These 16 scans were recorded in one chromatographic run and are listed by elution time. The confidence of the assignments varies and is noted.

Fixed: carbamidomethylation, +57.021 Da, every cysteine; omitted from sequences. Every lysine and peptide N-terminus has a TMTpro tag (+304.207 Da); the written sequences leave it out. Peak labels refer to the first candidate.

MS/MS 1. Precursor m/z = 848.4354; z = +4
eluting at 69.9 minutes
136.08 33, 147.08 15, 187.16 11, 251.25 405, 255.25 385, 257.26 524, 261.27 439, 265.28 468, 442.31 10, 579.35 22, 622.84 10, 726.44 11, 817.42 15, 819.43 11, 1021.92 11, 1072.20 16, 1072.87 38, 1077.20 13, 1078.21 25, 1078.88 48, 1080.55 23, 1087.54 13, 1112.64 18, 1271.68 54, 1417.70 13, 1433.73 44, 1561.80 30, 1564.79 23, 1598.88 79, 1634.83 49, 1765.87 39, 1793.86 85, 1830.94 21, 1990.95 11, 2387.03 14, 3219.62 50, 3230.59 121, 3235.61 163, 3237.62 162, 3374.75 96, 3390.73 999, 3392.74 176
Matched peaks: 136.08 Y immonium, 442.31 y2(2+), 579.35 y4(2+), 1433.73 b6, 1598.88 y8, 1990.95 b11
Sequence: KEN[Ammonia-loss]CM[Oxidation]YQACPTQDCNKK (0.25) / KENCM[Oxidation]YQ[Ammonia-loss]ACPTQDCNKK (0.15)
These differ only in where the modification sits.

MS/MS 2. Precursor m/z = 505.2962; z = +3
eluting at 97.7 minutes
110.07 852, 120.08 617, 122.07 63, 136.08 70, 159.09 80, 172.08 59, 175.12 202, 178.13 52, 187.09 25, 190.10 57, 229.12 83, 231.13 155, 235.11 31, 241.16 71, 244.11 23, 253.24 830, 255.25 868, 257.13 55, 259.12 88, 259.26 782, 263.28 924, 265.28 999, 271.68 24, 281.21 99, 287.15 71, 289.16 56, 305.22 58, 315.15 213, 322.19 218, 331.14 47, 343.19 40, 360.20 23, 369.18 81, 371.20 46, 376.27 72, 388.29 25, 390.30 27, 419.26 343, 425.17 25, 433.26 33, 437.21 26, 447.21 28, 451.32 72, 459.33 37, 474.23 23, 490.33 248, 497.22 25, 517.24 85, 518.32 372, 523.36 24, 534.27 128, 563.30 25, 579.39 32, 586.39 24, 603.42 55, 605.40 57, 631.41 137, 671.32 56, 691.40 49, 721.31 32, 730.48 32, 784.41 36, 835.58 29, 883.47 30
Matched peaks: 110.07 H immonium, 120.08 F immonium, 175.12 y1, 259.12 y4-17(2+), 305.22 tag ion, 322.19 y2, 419.26 b1, 437.21 y3, 490.33 a2, 517.24 y4-17, 518.32 b2, 534.27 y4, 603.42 a3, 631.41 b3, 671.32 y5, 730.48 b4, 784.41 y6, 883.47 y7
Sequence: NVIVIHPDFR (0.99)

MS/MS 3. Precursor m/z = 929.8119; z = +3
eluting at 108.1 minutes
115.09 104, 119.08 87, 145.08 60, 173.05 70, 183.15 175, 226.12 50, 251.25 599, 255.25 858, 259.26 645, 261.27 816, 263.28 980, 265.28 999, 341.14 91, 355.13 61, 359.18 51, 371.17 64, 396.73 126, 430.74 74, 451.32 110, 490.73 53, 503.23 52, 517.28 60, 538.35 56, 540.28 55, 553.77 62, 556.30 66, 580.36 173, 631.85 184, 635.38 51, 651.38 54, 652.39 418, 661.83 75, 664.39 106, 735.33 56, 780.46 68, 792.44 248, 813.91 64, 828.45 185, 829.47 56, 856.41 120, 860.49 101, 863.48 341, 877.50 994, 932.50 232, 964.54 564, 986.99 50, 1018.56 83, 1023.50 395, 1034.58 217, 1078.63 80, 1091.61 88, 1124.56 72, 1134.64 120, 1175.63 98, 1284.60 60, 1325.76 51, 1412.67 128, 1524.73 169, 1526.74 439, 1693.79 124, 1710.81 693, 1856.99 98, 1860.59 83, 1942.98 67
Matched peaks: 430.74 y5-17(2+), 451.32 y1, 503.23 int(TCQL), 538.35 y2, 631.85 y9(2+), 652.39 y3, 780.46 y4, 792.44 b5, 860.49 y5-17, 863.48 b6, 877.50 y5, 964.54 y6, 1023.50 b7, 1124.56 b8, 1134.64 y8, 1284.60 b9, 1693.79 b13-17, 1710.81 b13
Sequence: ASSLEACTCQLQGLSPQNSK (0.99)

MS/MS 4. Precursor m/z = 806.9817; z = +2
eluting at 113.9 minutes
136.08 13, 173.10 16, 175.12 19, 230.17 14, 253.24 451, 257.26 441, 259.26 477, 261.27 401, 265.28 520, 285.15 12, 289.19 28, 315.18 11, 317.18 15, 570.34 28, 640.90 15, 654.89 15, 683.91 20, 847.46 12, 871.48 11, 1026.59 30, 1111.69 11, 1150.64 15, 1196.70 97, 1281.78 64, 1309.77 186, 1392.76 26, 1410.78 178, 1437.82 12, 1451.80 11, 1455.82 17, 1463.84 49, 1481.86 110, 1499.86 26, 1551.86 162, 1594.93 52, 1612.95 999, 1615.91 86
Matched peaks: 570.34 b4(2+), 1026.59 b3, 1196.70 b5, 1281.78 a6, 1309.77 b6, 1463.84 b8-18, 1481.86 b8, 1612.95 precursor
Sequence: CKELGITAL (0.75)

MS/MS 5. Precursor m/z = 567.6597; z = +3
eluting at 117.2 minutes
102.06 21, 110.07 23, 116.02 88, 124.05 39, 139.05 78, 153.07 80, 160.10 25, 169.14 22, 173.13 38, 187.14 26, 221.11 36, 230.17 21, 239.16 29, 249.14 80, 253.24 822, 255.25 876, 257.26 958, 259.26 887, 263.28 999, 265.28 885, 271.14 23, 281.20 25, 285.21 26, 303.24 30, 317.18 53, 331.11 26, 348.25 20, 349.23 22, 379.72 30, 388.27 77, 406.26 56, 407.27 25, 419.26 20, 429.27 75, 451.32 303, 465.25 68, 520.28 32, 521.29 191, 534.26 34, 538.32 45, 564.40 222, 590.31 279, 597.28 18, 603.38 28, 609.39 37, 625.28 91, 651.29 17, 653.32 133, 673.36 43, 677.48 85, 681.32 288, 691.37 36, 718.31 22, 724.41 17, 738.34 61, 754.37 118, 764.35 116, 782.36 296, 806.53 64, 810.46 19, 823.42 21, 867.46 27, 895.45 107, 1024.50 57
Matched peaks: 406.26 b1, 451.32 y1, 521.29 b2, 564.40 y2, 653.32 a3, 677.48 y3, 681.32 b3, 754.37 a4, 764.35 b4-18, 782.36 b4, 806.53 y4, 867.46 a5, 895.45 b5, 1024.50 b6
Sequence: TDCTLELLK (0.99)

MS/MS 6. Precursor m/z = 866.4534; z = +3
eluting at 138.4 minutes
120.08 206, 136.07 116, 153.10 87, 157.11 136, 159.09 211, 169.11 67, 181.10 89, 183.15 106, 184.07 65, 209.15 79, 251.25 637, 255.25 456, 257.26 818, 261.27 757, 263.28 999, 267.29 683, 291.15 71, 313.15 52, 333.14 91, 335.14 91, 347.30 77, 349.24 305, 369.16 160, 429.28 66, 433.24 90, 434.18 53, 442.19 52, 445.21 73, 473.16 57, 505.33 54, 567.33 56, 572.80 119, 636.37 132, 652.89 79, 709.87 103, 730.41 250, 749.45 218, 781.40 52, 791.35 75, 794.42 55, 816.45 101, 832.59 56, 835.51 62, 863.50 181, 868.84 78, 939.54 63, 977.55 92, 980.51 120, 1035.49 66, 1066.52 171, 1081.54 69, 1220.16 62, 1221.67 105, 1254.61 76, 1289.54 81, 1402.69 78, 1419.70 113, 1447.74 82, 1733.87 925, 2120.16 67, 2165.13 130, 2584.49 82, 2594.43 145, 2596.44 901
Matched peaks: 157.11 y1-18, 505.33 b2, 636.37 b3, 709.87 y12-18(2+), 749.45 b4, 816.45 y7, 835.51 a5, 863.50 b5, 977.55 b6, 1066.52 y9, 1081.54 y19-18(2+), 1419.70 y12-17
Sequence: ISMINNPSQEISYSNT[Dehydrated]PIFR (0.10) / ISMINNPSQEISYS[Dehydrated]NTPIFR (0.10) / ISMINNPSQEIS[Dehydrated]YSNTPIFR (0.10)
These differ only in where the modification sits.

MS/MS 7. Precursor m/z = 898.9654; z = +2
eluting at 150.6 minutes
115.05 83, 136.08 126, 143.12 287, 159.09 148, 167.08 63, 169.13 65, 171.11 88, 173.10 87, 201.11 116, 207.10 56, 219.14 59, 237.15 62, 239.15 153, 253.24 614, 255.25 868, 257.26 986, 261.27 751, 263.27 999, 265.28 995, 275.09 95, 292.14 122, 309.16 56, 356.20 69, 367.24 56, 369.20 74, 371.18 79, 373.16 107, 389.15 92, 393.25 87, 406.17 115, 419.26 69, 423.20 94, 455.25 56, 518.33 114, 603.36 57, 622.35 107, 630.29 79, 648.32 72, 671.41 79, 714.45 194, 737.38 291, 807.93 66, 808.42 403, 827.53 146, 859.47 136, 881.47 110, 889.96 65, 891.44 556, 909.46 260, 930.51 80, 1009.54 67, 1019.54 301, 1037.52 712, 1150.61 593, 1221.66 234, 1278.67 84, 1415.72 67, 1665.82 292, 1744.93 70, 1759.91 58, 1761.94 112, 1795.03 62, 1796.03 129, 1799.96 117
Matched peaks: 292.14 y2, 389.15 y3-17, 406.17 y3, 622.35 b3, 630.29 y6-17, 737.38 b4, 808.42 b5, 881.47 a6, 889.96 precursor-18(2+), 891.44 b6-18, 909.46 b6, 1009.54 a7, 1037.52 b7, 1150.61 b8, 1221.66 b9, 1278.67 b10, 1665.82 b13
Sequence: SVMDATQIAGLNCL (0.99)

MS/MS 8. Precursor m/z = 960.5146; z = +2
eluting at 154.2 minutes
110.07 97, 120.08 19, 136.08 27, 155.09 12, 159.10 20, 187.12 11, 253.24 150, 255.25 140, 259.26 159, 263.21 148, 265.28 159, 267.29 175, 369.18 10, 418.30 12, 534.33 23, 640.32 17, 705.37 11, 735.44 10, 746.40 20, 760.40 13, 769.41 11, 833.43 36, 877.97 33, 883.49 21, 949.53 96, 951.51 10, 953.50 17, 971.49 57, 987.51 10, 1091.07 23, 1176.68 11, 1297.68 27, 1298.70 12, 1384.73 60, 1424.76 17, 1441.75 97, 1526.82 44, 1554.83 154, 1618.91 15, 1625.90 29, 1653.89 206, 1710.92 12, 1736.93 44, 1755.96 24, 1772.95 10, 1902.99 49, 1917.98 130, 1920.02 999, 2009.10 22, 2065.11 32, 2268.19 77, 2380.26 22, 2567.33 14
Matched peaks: 110.07 H immonium, 120.08 F immonium, 418.30 b1, 735.44 b4, 760.40 y7, 769.41 b12-17(2+), 877.97 b14(2+), 949.53 b6, 951.51 precursor-18(2+), 971.49 y9, 1297.68 b9, 1384.73 b10, 1441.75 b11, 1526.82 a12, 1554.83 b12, 1625.90 a13, 1653.89 b13, 1736.93 b14-18, 1920.02 precursor
Sequence: IMSVVDPNHSGLVTF (0.99)

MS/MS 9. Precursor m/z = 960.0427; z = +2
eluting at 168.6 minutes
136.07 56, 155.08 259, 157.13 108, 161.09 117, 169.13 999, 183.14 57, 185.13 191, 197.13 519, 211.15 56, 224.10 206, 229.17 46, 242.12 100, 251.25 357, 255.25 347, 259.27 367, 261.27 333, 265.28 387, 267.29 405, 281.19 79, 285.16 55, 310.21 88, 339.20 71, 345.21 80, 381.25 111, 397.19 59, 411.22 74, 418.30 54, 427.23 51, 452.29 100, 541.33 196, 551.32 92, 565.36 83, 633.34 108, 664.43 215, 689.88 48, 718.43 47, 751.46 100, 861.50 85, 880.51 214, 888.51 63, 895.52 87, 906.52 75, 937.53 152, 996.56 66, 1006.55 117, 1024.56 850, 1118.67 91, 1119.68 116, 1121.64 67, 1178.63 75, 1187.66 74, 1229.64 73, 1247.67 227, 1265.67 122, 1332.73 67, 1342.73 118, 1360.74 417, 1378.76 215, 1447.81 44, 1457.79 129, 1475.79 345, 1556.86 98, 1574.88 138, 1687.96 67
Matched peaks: 161.09 y2, 310.21 int(LPV), 345.21 y4, 381.25 int(PVLA), 418.30 b1, 452.29 int(PVLAA), 541.33 y6, 551.32 int(PGSLPV), 565.36 b2, 664.43 b3, 751.46 b4, 880.51 b5, 895.52 y10, 937.53 b6, 996.56 a7, 1006.55 b7-18, 1024.56 b7, 1178.63 b9, 1247.67 b10-18, 1265.67 b10, 1360.74 b11-18, 1378.76 b11, 1447.81 a12, 1457.79 b12-18, 1475.79 b12, 1556.86 b13-18, 1574.88 b13, 1687.96 b14
Sequence: LFVSEGSPGSLPVLAAA (0.99)

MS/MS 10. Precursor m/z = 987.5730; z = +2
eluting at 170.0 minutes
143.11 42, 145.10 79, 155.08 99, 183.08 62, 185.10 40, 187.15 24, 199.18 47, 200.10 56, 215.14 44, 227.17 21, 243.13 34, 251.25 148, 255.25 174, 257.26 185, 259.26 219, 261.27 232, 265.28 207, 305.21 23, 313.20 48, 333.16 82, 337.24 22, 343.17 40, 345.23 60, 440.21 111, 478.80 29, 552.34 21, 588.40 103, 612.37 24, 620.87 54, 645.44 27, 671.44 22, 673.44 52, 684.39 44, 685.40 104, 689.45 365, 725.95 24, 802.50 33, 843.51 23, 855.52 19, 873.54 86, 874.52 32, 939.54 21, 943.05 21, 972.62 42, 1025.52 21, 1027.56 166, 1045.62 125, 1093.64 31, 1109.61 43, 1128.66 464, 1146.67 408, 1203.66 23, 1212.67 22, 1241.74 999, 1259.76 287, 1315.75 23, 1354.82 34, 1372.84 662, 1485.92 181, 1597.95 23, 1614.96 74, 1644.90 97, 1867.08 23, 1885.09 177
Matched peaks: 187.15 int(LT-28), 199.18 int(LL-28), 200.10 int(AQ), 215.14 int(LT), 227.17 int(LL), 243.13 int(LE), 305.21 tag ion, 588.40 b3, 671.44 b4-18, 689.45 b4, 855.52 b6-18, 873.54 b6, 1045.62 b8, 1128.66 b9-18, 1146.67 b9, 1241.74 b10-18, 1259.76 b10, 1354.82 b11-18, 1372.84 b11, 1485.92 b12, 1614.96 b13, 1867.08 b16-18, 1885.09 b16
Sequence: GLLTPSTATLLLEAQAA (0.99)

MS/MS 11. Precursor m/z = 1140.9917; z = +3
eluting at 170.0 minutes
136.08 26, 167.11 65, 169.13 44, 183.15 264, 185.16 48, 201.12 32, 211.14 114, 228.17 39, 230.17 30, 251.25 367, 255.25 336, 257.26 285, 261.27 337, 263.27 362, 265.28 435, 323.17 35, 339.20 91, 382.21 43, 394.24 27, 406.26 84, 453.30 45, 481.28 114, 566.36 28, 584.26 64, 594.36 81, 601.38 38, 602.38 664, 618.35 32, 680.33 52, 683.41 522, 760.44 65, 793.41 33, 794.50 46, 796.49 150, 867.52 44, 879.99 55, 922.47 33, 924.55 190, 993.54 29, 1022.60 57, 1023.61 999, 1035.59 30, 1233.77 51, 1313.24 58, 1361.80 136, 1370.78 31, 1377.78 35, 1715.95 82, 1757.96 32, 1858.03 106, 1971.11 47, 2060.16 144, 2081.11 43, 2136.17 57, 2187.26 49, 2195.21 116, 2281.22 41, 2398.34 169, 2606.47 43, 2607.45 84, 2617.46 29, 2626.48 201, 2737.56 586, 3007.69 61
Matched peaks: 323.17 int(PPAG), 339.20 int(PLQ), 382.21 int(LPNG), 406.26 b1, 481.28 int(PNGLV), 584.26 int(PEDLE), 594.36 int(PNGLVI), 602.38 b3, 680.33 int(PLQPED), 683.41 y7, 796.49 b5, 867.52 b6, 924.55 b7, 1023.61 b8, 1233.77 b10, 1313.24 b19(2+), 1361.80 b11, 2060.16 y16, 2398.34 y19, 2607.45 b19-18
Sequence: TPVPPAGVPLQPEDLEFTKLPNGLVIA (0.90)

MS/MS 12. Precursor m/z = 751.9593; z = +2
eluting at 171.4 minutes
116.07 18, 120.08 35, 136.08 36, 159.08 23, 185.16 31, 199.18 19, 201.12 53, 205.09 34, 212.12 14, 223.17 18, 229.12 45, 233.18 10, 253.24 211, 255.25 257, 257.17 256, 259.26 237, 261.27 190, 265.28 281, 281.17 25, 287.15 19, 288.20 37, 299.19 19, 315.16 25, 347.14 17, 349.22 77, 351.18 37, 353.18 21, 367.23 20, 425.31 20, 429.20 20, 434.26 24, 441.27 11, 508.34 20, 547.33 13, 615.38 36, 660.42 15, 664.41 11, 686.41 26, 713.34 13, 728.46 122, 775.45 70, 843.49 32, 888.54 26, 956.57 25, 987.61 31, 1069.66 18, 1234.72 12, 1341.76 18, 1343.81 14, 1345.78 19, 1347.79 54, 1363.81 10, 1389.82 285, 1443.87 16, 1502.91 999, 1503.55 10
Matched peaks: 288.20 y2, 299.19 y5-18(2+), 434.26 b1, 615.38 y5, 660.42 b3, 686.41 b9(2+), 728.46 y6, 775.45 b4, 843.49 y7, 888.54 b5, 956.57 y8, 1069.66 y9, 1502.91 precursor
Sequence: EIIDLVLDRI (0.90)

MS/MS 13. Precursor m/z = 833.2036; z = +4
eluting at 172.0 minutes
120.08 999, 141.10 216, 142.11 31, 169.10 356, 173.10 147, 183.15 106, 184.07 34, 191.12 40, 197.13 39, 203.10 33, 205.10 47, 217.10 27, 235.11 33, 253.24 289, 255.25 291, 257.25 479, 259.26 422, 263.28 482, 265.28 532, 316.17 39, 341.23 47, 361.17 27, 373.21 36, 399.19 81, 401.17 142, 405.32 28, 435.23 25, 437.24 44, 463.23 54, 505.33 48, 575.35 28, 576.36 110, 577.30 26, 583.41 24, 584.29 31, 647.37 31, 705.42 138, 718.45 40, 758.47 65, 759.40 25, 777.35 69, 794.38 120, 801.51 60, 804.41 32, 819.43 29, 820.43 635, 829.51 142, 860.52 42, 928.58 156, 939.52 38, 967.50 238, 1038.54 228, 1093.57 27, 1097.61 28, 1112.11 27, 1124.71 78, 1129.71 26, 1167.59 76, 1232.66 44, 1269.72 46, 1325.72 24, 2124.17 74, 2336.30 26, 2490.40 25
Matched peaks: 120.08 F immonium, 316.17 int(PAF), 463.23 int(PAFF), 505.33 b2, 576.36 b3, 705.42 b4, 718.45 int(KDAV), 758.47 int(PIKD), 777.35 y7-17, 794.38 y7, 820.43 b5, 829.51 int(PIKDA), 928.58 int(PIKDAV), 967.50 b6, 1038.54 b7, 1112.11 b15(2+), 1167.59 b8, 2124.17 b14, 2336.30 b16
Sequence: SLAEDFAEQPIKDAVITVPAFFNQA (0.90)

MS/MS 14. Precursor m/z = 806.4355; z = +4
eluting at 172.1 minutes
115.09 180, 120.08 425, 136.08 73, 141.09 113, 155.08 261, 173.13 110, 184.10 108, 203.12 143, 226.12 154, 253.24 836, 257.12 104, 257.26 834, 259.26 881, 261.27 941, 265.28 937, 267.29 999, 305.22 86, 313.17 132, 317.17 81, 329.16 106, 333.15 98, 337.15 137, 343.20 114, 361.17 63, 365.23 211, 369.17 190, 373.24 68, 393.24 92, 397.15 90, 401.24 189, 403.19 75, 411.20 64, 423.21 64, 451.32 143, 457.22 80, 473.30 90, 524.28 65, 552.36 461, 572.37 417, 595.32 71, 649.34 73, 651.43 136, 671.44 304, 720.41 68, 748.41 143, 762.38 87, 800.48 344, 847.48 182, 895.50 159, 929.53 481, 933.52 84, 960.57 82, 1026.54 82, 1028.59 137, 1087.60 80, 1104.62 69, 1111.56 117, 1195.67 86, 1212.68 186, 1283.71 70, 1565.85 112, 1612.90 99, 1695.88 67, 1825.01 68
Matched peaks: 226.12 int(AGP), 451.32 y1, 473.30 b2, 552.36 y2, 572.37 b3, 595.32 int(PQQIQ), 651.43 y3, 671.44 b4, 800.48 b5, 895.50 y5, 929.53 b6, 1026.54 y6, 1028.59 b7, 1212.68 b9-18, 1283.71 b10-18, 1565.85 b13-18, 1825.01 b15
Sequence: PAVVEEVTTAGPQQIQMLMDEVTK (0.99)

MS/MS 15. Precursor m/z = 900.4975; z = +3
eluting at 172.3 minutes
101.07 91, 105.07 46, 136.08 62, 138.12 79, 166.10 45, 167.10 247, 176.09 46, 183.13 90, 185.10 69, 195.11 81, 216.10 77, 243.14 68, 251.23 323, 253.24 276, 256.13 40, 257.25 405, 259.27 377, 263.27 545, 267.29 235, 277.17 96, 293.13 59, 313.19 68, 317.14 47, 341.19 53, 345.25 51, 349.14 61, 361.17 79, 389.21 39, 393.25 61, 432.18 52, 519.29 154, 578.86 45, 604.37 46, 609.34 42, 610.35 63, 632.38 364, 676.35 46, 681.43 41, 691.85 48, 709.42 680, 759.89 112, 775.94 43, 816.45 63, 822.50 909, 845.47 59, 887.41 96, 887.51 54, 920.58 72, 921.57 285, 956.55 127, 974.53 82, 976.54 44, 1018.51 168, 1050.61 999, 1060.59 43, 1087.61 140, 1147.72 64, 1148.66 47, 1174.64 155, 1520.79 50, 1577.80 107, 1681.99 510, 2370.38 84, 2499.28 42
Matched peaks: 101.07 Q immonium, 389.21 y3, 519.29 int(PPPLN), 610.35 b3, 632.38 int(PPPLNL), 676.35 y6, 709.42 b4, 822.50 b5, 921.57 b6, 1018.51 y10, 1050.61 b7, 1681.99 b13
Sequence: FSAVLVEPPPLNLPSASLSSQEL (0.90)

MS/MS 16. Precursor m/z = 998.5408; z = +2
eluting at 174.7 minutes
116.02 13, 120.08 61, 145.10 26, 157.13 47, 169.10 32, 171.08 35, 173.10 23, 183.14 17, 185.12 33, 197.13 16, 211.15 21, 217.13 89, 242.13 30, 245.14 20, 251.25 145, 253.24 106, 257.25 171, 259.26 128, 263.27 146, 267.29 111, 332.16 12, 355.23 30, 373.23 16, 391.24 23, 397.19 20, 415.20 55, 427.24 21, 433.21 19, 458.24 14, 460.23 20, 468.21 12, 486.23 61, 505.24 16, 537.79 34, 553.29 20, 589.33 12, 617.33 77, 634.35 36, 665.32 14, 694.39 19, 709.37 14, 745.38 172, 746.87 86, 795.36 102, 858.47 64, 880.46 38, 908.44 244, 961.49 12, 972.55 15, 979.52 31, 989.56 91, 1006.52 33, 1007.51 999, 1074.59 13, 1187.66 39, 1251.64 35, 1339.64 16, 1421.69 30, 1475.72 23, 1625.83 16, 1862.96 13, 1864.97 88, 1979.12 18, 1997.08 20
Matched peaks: 120.08 F immonium, 197.13 int(VP), 332.16 int(PFS), 355.23 y3-18, 433.21 int(PFST), 617.33 int(PFSTAL), 795.36 b4, 908.44 b5, 972.55 y9-17, 989.56 y9, 1007.51 b6, 1251.64 b8, 1421.69 b10-18, 1864.97 b14
Sequence: SCENLVPFSTALQLL (0.70)

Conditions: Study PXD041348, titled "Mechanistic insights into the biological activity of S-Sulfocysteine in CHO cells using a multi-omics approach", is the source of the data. The sample under study is from Cricetulus griseus. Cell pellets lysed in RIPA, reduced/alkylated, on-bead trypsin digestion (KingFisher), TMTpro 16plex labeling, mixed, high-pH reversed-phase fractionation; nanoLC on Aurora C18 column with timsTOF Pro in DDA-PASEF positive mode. Sample details: run type: fraction series; strain: CHO-K1 GS; material: cells; extract: tryptic peptides, high pH reversed-phase fraction; fraction: fraction 3. Protease used: trypsin. Mass spectrometer: timsTOF Pro.